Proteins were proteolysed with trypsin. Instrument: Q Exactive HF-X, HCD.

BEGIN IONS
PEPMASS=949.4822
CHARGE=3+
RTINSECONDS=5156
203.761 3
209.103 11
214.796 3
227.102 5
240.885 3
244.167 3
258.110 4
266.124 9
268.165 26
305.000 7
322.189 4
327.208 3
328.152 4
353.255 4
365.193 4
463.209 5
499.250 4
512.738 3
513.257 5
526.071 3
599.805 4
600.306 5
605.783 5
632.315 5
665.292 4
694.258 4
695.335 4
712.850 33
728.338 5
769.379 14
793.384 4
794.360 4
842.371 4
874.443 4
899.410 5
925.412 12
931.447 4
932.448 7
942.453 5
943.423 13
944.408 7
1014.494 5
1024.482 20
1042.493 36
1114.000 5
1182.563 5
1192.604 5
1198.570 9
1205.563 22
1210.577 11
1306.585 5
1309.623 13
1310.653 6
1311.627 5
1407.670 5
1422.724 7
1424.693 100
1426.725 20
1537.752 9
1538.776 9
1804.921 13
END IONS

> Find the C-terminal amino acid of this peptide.
Arginine (R).

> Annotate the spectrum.
y2 at 322.189, y4 at 632.315, y5 at 769.379, y9(2+) at 599.805, y11 at 1424.693, y11(2+) at 712.850, y12 at 1537.752, y15 at 1804.921, b2 at 209.103, b3 at 266.124, b4 at 365.193, b7 at 728.338, b9 at 842.371, b10 at 943.423, b11 at 1042.493, b15 at 1422.724, y10-H2O at 1309.623, y11-NH3 at 1407.670, y24-H2O(2+) at 1310.653, b10-H2O at 925.412, b10-H2O(2+) at 463.209, b11-H2O at 1024.482, b11-H2O(2+) at 512.738, a11 at 1014.494, int(PE) at 227.102, int(PGI) at 268.165, int(PET) at 328.152, y9(2+) M+1 at 600.306

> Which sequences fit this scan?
{"AHGVFTDGGTVPGIIPETSQLHYFFR": "very high, 99%"}

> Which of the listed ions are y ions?
y2, y4, y5, y9, y11, y12 and y15.

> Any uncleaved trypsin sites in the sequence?
Missed sites: 0.

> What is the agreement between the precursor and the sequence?
The deviation from the calculated m/z of 949.4802 is +2.1 ppm.